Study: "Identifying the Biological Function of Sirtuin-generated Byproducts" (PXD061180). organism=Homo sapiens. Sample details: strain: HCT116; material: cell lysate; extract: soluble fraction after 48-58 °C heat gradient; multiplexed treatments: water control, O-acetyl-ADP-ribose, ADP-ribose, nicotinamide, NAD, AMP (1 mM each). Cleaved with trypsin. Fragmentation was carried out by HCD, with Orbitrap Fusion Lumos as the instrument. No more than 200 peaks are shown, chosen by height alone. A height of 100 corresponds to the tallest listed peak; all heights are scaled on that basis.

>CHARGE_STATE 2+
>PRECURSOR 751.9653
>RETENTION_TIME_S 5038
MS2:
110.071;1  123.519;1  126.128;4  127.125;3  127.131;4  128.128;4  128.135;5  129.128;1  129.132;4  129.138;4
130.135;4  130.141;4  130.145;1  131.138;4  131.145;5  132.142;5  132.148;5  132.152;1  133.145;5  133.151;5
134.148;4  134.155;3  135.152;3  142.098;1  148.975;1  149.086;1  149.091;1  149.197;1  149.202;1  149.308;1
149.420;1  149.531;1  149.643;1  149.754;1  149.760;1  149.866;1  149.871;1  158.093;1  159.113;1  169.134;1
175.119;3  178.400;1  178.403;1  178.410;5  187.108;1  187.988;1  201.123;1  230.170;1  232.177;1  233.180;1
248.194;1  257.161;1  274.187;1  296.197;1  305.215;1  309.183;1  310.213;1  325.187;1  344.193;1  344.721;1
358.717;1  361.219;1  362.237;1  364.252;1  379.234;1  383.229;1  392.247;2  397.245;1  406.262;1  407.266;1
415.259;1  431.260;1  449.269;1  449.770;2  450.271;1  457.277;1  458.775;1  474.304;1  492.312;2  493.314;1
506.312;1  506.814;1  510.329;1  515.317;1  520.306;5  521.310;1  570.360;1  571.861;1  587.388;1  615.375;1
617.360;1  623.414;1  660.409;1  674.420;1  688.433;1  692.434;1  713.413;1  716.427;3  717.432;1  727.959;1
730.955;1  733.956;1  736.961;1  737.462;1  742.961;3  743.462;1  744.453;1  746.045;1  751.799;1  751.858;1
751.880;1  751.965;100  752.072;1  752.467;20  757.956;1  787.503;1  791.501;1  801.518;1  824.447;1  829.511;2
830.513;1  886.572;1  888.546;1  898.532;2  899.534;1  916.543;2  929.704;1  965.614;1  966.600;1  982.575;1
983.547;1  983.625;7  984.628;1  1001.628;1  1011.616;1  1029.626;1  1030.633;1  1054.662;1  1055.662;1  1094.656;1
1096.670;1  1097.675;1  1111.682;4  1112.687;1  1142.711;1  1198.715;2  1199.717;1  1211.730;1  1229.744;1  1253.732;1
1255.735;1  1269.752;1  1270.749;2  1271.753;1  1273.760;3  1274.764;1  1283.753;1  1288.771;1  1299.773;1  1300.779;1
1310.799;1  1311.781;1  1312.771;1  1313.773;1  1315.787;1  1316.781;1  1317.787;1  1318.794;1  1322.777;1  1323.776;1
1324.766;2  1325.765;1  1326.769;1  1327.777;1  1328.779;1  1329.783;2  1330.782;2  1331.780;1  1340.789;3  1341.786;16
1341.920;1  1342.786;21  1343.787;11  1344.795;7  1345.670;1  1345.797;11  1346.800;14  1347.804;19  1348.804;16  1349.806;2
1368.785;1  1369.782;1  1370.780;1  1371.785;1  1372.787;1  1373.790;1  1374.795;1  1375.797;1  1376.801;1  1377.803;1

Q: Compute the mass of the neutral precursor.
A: Result 1501.916 Da; calc: (m/z − 1.00728) × 2.

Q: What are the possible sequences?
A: (+304.21)-SGAPVLSLLSVR, 99%

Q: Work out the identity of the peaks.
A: tag reporter = 126.128; tag reporter = 127.125; tag reporter = 127.131; tag reporter = 128.128; tag reporter = 128.135; tag reporter = 129.128; tag reporter = 129.132; tag reporter = 129.138; tag reporter = 130.135; tag reporter = 130.141; tag reporter = 130.145; tag reporter = 131.138; tag reporter = 131.145; tag reporter = 132.142; tag reporter = 132.148; tag reporter = 132.152; tag reporter = 133.145; tag reporter = 133.151; tag reporter = 134.148; tag reporter = 134.155; tag reporter = 135.152; y1-NH3 = 158.093; y1 = 175.119; y2-NH3 = 257.161; y2 = 274.187; whole tag = 305.215; int(PVL) = 310.213; int(GAPV) = 325.187; y3-NH3 = 344.193; y3 = 361.219; a1 = 364.252; b1 = 392.247; int(PVLS) = 397.245; b2-H2O = 431.260; b2 = 449.269; b2 iso1 = 450.271; y4-NH3 = 457.277; y4 = 474.304; y9²⁺ = 492.312; int(PVLSL) = 510.329; b3 = 520.306; b3 iso1 = 521.310; y5-NH3 = 570.360; y5 = 587.388; b4 = 617.360; int(PVLSLL) = 623.414; y6 = 674.420; a5 = 688.433; b5 = 716.427; b5 iso1 = 717.432; precursor-H2O²⁺ = 742.961; precursor-H2O²⁺ iso1 = 743.462; precursor²⁺ = 751.965; precursor²⁺ iso1 = 752.467; y7 = 787.503; a6 = 801.518; b6 = 829.511; b6 iso1 = 830.513; y8 = 886.572; a7 = 888.546; b7-H2O = 898.532; b7-H2O iso1 = 899.534; b7 = 916.543; y9-H2O = 965.614; y9-NH3 = 966.600; y9 = 983.625; y9 iso1 = 984.628; a8 = 1001.628; b8-H2O = 1011.616; b8 = 1029.626; b8 iso1 = 1030.633; y10 = 1054.662; y10 iso1 = 1055.662; y11-NH3 = 1094.656; y11 = 1111.682; y11 iso1 = 1112.687; b9 = 1142.711; b10-H2O = 1211.730; b10 = 1229.744; b11-H2O = 1310.799

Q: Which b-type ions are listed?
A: b1, b2, b3, b4, b5, b6, b7, b8, b9 and b10.

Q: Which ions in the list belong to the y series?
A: y1, y2, y3, y4, y5, y6, y7, y8, y9, y10 and y11.